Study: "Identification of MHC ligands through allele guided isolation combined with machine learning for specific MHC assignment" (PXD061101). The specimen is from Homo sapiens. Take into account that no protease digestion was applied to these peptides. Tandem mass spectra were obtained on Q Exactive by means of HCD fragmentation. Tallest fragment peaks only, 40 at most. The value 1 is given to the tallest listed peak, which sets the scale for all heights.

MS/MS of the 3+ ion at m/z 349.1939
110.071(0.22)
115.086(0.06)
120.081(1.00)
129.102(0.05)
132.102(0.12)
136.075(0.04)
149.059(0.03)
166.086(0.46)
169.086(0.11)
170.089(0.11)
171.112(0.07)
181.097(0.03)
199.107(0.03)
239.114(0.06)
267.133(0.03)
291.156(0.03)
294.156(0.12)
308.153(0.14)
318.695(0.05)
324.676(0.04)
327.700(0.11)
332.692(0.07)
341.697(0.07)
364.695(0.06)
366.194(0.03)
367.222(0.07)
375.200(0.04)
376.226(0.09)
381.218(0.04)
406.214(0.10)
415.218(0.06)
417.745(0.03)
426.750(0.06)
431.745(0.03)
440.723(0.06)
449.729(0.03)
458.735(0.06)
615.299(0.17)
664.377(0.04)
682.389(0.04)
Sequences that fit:
  HTKTTLPTF (near certain)
Modifications: none; Monoisotopic mass: 1044.5604 Da; Mass error: -0.5 ppm; Share of listed intensity explained: 54%; From protein: Sorting nexin-5 (SNX5, Q9Y5X3); Location: 50-58; Precursor neutral mass: 1044.560 Da
Fragment annotation: 120.08 = imm F, 166.09 = y1, 110.07 = imm H, 341.70 = b6²⁺, 171.11 = PT-CO internal, 332.69 = b6-H2O²⁺, 239.11 = b2, 664.38 = b6-H2O, 381.22 = b7-H2O²⁺, 682.39 = b6, 181.10 = PT-H2O internal, 199.11 = PT internal, 431.75 = b8-H2O²⁺, 267.13 = y2